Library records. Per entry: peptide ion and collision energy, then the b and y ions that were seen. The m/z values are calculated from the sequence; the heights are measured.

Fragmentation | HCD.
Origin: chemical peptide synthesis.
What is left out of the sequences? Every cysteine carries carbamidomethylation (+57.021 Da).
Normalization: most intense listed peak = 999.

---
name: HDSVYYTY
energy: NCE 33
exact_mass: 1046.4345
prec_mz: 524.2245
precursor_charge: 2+
productMz: [182.081,253.093,283.129,340.125,439.194,602.257,765.320]
relInt: [999,320,270,90,210,360,110]
ion: ["y1","b2","y2","b3","b4","b5","b6"]

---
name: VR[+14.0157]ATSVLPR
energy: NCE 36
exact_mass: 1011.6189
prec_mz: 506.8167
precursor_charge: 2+
productMz: [175.119,270.192,272.172,385.256,457.283,484.324,529.309,571.356,628.378,672.404,741.462,743.441,838.515]
relInt: [320,60,240,70,60,70,140,180,539,330,699,999,70]
ion: ["y1","b2","y2","y3","y8²⁺","y4","b5","y5","b6","y6","b7","y7","b8"]

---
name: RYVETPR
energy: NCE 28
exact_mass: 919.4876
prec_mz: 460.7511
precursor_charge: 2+
productMz: [175.119,272.172,320.172,373.219,419.240,502.262,548.283,601.330,649.330,746.383,764.394]
relInt: [529,200,30,709,110,160,939,380,929,90,999]
ion: ["y1","y2","b2","y3","b3","y4","b4","y5","b5","b6","y6"]

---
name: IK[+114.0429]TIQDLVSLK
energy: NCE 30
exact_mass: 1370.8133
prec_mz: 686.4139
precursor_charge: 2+
productMz: [147.113,260.197,347.229,356.229,446.297,457.277,463.769,559.381,570.361,629.872,674.408,698.420,802.467,813.446,915.551,926.531,1016.599,1025.599,1112.631,1225.715,1258.737]
relInt: [180,70,260,220,70,140,20,90,40,549,90,30,160,60,240,60,999,50,40,40,50]
ion: ["y1","y2","y3","b2","y4","b3","b7²⁺","y5","b4","y10²⁺","y6","b5","y7","b6","y8","b7","y9","b8","b9","b10","y10"]

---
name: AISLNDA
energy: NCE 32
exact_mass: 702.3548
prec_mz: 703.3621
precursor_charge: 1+
productMz: [185.128,205.082,272.160,319.125,385.245,432.209,499.287,519.241,614.314]
relInt: [565,131,999,504,61,91,50,81,40]
ion: ["b2","y2","b3","y3","b4","y4","b5","y5","b6"]

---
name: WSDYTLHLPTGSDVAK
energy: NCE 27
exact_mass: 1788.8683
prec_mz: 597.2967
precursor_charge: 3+
productMz: [147.113,218.150,274.119,317.218,387.703,389.146,432.245,444.245,452.203,508.745,512.775,519.277,569.317,576.299,619.841,677.346,701.372,737.336,758.886,766.341,774.399,802.402,822.389,887.483,903.400,1016.484,1024.542]
relInt: [70,60,100,80,250,20,10,40,100,40,120,10,90,80,120,80,210,20,480,20,999,729,70,140,40,20,70]
ion: ["y1","y2","b2","y3","y8²⁺","b3","y4","y9²⁺","b7²⁺","b8²⁺","y10²⁺","y5","y11²⁺","y6","y12²⁺","y7","y13²⁺","b13²⁺","y14²⁺","b6","y8","y15²⁺","b15²⁺","y9","b7","b8","y10"]

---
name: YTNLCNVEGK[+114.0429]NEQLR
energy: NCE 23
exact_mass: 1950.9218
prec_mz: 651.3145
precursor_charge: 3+
productMz: [175.119,265.118,288.203,330.177,379.161,416.262,451.246,479.757,492.245,544.278,545.304,593.812,647.298,650.834,652.276,659.347,704.320,730.849,766.319,787.391,844.413,865.387,894.937,958.506,994.430,1087.549,1186.617,1300.660]
relInt: [50,270,30,10,100,40,30,140,60,90,50,70,10,599,30,140,10,480,30,260,999,50,280,120,20,90,20,20]
ion: ["y1","b2","y2","y5²⁺","b3","y3","y6²⁺","y7²⁺","b4","y8²⁺","y4","y9²⁺","b10²⁺","y10²⁺","b5","y5","b11²⁺","y11²⁺","b6","y12²⁺","y13²⁺","b7","y14²⁺","y7","b8","y8","y9","y10"]

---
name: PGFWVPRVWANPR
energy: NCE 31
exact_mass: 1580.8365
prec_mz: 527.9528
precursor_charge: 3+
productMz: [155.081,175.119,272.172,302.150,457.252,488.229,498.280,547.815,587.298,640.854,643.331,714.388,742.399,742.899]
relInt: [200,20,10,80,10,30,190,180,20,440,20,390,20,999]
ion: ["b2","y1","y2","b3","y4","b4","y8²⁺","y9²⁺","b5","y10²⁺","y5","y11²⁺","y6","y12²⁺"]

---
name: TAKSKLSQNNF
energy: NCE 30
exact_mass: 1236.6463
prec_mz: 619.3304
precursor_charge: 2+
productMz: [166.086,173.092,280.129,301.187,388.219,394.172,422.748,479.769,516.314,522.231,533.288,536.791,568.807,609.263,629.398,716.430,722.347,844.489,850.442,937.474,958.532,1065.569,1072.575]
relInt: [178,602,534,178,260,192,68,205,137,110,999,807,260,164,356,123,96,260,123,794,274,397,55]
ion: ["y1","b2","y2","b3","b4","y3","b8²⁺","b9²⁺","b5","y4","y9²⁺","b10²⁺","y10²⁺","y5","b6","b7","y6","b8","y7","y8","b9","y9","b10"]

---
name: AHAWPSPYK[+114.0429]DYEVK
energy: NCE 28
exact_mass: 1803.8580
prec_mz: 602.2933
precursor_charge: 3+
productMz: [147.113,209.103,246.181,280.140,282.140,325.656,374.182,375.224,448.230,466.220,529.761,538.287,563.273,578.288,621.804,634.296,650.305,653.314,670.330,763.370,780.349,798.888,895.452,910.421,1058.515,1155.568,1242.600,1339.653]
relInt: [330,519,340,480,80,110,30,60,80,569,30,200,40,999,80,40,500,350,430,90,40,50,460,180,260,420,50,80]
ion: ["y1","b2","y2","b3","b5²⁺","b6²⁺","b7²⁺","y3","y6²⁺","b4","y7²⁺","y4","b5","y8²⁺","y9²⁺","b10²⁺","b6","y5","y10²⁺","y11²⁺","b12²⁺","y12²⁺","y6","b8","y7","y8","y9","y10"]

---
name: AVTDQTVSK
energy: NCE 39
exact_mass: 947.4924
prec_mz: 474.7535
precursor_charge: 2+
productMz: [147.113,171.113,234.145,272.160,333.213,434.261,562.320,677.346,778.394]
relInt: [330,749,849,30,470,410,330,360,999]
ion: ["y1","b2","y2","b3","y3","y4","y5","y6","y7"]

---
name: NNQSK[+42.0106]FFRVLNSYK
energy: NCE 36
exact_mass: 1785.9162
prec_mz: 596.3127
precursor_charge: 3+
productMz: [147.113,229.093,310.176,357.152,397.208,440.256,511.251,513.790,587.324,624.335,672.377,715.893,723.404,779.922,879.505,1026.573,1173.641,1343.747]
relInt: [729,290,410,80,340,160,270,460,999,150,300,889,50,190,80,190,160,60]
ion: ["y1","b2","y2","b3","y3","y7²⁺","y4","y8²⁺","y9²⁺","y5","y10²⁺","y11²⁺","y6","y12²⁺","y7","y8","y9","y10"]

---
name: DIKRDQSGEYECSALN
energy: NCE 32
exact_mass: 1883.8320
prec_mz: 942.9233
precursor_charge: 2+
productMz: [133.061,229.118,246.145,513.314,515.252,596.783,628.341,661.305,741.320,756.400,784.836,820.354,843.432,876.896,900.453,1029.496,1192.559,1321.602]
relInt: [141,470,235,188,165,411,423,870,729,317,447,881,282,411,200,999,552,588]
ion: ["y1","b2","y2","b4","b9²⁺","b10²⁺","b5","b11²⁺","b12²⁺","b6","b13²⁺","b14²⁺","b7","b15²⁺","b8","b9","b10","b11"]